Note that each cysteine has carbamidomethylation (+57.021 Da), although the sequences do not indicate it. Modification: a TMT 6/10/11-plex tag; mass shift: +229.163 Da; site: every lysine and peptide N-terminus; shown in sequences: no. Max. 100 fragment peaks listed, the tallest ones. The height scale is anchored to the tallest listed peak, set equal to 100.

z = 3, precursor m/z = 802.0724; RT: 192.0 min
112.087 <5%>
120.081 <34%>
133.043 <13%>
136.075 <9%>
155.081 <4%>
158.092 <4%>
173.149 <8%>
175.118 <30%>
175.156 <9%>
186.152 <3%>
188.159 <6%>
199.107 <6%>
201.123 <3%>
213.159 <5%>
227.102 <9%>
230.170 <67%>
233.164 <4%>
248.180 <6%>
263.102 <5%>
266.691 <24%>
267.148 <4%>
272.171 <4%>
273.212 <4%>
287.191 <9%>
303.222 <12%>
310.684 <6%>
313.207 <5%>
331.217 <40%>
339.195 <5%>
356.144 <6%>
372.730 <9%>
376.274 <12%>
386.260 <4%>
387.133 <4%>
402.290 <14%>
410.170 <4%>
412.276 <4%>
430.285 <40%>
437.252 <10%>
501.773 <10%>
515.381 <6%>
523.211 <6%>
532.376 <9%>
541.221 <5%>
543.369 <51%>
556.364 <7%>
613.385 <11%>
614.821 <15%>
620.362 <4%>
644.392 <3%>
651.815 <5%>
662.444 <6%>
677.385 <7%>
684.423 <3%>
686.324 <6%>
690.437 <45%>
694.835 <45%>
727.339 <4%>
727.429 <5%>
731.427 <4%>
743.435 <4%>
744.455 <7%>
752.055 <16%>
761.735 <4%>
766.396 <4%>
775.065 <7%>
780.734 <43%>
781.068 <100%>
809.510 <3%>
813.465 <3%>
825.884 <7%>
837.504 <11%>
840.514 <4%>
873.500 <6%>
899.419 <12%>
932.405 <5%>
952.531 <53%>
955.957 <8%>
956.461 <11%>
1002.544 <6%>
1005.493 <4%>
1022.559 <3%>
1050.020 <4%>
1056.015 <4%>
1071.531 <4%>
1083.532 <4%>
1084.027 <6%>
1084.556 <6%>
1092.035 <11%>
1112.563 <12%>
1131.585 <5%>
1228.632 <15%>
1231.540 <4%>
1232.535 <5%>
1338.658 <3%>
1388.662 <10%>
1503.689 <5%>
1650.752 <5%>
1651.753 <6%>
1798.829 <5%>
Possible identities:
1. TVLFFDCPEEEM[Oxidation]EKR | 0.99
Modifications: oxidation on M12
Molecular formula: C100[13C]8H168N22[15N]2O33S2
Calculated monoisotopic mass: 2403.1856 Da
Error: +4.1 ppm
Stretches of unproven order: P8-E9, E10-E13
Assigned peaks: 112.087 is immonium R-NH3; 120.081 is immonium F; 133.043 is immonium C(cam); 158.092 is y1-NH3; 175.118 is y1; 230.170 is whole tag; 266.691 is y2^2; 303.222 is a1; 331.217 is b1; 356.144 is int(PEE); 387.133 is int(CPE); 402.290 is a2; 410.170 is int(FFD); 412.276 is b2-H2O; 430.285 is b2; 532.376 is y2; 543.369 is b3; 644.392 is y3-NH3; 662.444 is a4; 690.437 is b4; 744.455 is y4-CH4SO; 780.734 is parent-CH4SO^3; 781.068 is parent-CH4SO^3 M+1; 809.510 is a5; 837.504 is b5; 873.500 is y5-CH4SO; 952.531 is b6; 1002.544 is y6-CH4SO; 1112.563 is b7; 1131.585 is y7-CH4SO; 1228.632 is y8-CH4SO; 1338.658 is b9; 1388.662 is y9-CH4SO; 1503.689 is y10-CH4SO; 1650.752 is y11-CH4SO; 1651.753 is y11-CH4SO M+1

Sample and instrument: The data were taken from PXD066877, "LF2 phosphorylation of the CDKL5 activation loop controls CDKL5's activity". The sample is from Chlamydomonas reinhardtii. Sample details: method: TMT 6-plex, Q Exactive Plus. Digestion: trypsin. Peptide fragmentation: HCD.